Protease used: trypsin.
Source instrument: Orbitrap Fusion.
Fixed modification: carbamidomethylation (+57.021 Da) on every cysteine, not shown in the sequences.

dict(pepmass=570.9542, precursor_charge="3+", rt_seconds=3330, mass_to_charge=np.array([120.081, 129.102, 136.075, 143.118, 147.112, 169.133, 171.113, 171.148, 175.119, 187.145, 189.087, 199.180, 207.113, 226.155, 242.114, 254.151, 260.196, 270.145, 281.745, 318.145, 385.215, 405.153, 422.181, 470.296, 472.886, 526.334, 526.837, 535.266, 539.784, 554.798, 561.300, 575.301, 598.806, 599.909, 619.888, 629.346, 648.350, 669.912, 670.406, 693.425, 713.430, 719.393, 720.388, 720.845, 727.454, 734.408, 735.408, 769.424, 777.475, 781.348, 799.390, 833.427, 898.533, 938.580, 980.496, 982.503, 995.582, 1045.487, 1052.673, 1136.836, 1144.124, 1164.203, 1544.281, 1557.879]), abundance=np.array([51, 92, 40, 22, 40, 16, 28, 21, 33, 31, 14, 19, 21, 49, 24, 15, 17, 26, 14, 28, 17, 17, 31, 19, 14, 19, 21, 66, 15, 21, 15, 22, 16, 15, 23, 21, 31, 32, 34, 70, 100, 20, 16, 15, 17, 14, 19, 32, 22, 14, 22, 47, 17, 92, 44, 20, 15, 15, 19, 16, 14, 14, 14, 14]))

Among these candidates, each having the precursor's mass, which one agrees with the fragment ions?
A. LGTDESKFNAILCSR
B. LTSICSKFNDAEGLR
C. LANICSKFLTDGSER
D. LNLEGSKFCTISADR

Option A, LGTDESKFNAILCSR.

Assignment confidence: 99%
Marked peaks: y1 at 175.12, y3 at 422.18, y4 at 535.27, y5 at 648.35, y6 at 719.39, y7 at 833.43, y8 at 980.50, y9^2 at 554.80, y14^2 at 799.39, b2 at 171.11, y3-NH3 at 405.15, b3-H2O at 254.15, b10-H2O at 1045.49, a2 at 143.12, immonium F at 120.08